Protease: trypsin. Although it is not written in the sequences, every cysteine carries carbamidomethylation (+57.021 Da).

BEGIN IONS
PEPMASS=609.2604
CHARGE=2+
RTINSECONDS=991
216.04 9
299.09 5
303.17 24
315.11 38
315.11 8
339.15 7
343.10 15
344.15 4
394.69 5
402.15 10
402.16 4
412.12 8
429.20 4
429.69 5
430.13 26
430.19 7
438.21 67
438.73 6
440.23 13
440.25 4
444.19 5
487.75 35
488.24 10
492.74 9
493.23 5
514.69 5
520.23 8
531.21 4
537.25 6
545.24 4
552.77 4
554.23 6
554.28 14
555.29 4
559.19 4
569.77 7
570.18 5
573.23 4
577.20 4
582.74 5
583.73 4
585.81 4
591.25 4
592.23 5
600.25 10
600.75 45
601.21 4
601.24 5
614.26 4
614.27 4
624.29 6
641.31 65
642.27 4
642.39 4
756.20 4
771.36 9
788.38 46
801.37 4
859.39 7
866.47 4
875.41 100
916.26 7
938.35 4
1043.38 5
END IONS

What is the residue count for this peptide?
Number of residues: 9.

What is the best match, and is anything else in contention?
Y[+79.9663]VSFSNHQR [very strong, 99%]

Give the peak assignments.
303.17: y2; 440.23: y3; 554.28: y4; 641.31: y5; 788.38: y6; 394.69: y6²⁺; 875.41: y7; 438.21: y7²⁺; 487.75: y8²⁺; 343.10: b2; 430.13: b3; 577.20: b4; 1043.38: b8; 537.25: y4-NH3; 624.29: y5-NH3; 771.36: y6-NH3; 429.20: y7-H2O²⁺; 429.69: y7-NH3²⁺; 412.12: b3-H2O; 559.19: b4-H2O; 216.04: a1; 315.11: a2; 402.15: a3; 600.25: p-H2O²⁺; 600.75: p-NH3²⁺